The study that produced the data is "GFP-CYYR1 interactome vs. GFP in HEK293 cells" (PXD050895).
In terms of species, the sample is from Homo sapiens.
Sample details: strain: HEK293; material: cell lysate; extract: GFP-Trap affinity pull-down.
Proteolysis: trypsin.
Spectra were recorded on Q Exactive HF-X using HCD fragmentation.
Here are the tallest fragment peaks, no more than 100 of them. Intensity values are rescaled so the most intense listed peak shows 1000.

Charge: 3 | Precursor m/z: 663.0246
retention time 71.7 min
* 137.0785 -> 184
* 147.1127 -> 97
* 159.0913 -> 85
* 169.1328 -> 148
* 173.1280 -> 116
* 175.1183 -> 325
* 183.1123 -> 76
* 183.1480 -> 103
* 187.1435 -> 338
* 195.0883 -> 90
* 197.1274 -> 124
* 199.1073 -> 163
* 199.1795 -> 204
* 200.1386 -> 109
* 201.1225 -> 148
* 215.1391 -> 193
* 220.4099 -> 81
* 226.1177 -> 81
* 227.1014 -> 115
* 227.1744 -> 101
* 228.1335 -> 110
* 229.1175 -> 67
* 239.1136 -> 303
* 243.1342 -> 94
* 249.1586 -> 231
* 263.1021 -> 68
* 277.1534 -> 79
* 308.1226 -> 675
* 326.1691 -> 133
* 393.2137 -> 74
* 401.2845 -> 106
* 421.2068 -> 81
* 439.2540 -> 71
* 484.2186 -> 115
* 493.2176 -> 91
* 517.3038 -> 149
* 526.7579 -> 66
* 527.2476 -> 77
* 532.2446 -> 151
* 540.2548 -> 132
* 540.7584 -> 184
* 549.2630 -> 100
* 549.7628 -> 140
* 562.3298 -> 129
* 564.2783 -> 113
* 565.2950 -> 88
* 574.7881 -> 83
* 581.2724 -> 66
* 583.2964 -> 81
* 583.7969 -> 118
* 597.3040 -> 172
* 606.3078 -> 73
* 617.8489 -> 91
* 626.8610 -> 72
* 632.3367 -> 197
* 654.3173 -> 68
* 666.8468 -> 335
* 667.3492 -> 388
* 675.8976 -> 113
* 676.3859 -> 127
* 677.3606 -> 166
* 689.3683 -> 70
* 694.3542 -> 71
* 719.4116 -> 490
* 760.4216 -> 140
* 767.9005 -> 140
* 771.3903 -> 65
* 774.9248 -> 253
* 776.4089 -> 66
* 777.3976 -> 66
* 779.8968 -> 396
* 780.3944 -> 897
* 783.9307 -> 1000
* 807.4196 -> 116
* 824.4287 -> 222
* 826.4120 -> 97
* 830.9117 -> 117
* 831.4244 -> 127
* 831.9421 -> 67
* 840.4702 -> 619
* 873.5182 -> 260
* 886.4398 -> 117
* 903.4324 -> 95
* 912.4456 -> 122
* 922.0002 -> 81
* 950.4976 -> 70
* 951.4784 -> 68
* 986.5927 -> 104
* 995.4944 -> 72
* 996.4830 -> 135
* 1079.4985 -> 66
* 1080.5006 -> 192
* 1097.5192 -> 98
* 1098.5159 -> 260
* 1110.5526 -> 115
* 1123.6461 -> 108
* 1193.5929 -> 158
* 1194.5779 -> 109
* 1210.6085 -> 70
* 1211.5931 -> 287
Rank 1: SGYIESVQHILKDVSGVR, probability 0.99
Modifications: none | Chemical formula: C87H143N25O28 | Monoisotopic mass: 1986.0534 Da | Share of listed intensity explained: 33% | Source protein: Mitochondrial genome maintenance exonuclease 1 (MGME1, Q9BQP7) | Taxon: Homo sapiens | Observed mass: 1986.052 Da | Residues the ladder does not order: S1-G2, V7-Q8, V14-V17
Peak annotations:
175.1183 y1 +R
517.3038 y5
632.3367 y6 +D
760.4216 y7 +K
873.5182 y8 +L
986.5927 y9 +I
1123.6461 y10 +H
562.3298 y10^2
675.8976 y12^2 +VQ
719.4116 y13^2 +S
783.9307 y14^2 +E
840.4702 y15^2 +I
922.0002 y16^2 +Y
308.1226 b3 +SGY
421.2068 b4 +I
617.8489 y11-NH3^2
774.9248 y14-H2O^2
532.2446 b5-H2O
1097.5192 b10-NH3
549.2630 b10-NH3^2
1210.6085 b11-NH3
776.4089 b14-H2O^2
393.2137 a4